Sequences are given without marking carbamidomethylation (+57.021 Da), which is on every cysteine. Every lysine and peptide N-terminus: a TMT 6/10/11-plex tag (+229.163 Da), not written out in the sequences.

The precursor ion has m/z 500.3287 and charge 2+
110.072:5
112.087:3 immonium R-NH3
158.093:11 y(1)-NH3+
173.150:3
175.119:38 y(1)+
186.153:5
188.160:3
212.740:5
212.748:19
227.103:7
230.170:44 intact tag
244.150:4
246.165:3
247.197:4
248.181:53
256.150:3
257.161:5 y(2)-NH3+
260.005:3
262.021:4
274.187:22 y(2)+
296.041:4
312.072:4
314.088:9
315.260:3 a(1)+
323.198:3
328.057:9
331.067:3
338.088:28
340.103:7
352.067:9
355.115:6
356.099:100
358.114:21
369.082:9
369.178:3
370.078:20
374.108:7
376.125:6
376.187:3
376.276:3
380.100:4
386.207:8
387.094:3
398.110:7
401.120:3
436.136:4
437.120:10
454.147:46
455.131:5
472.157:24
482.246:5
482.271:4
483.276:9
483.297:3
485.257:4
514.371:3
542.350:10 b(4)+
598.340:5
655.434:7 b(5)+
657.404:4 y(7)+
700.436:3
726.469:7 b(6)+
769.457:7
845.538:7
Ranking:
  LAGAIAVR (confident)
Modifications: only the fixed ones; Formula: C42[13C]4H83N12[15N]O11; Observed mass: 998.643 Da; Residues whose order the peaks leave open: A2-A4

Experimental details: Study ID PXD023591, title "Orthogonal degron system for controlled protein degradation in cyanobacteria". Origin (species): Synechococcus elongatus PCC 7942 = FACHB-805. Recorded for this sample: strain: PCC 7942; method: TMT labelling, nanoLC-MS/MS Q Exactive HF-X, HCD DDA; mixed conditions: uninduced, 2 h induced, 4 h induced degron system (3 replicates each). Protease for the digest: trypsin.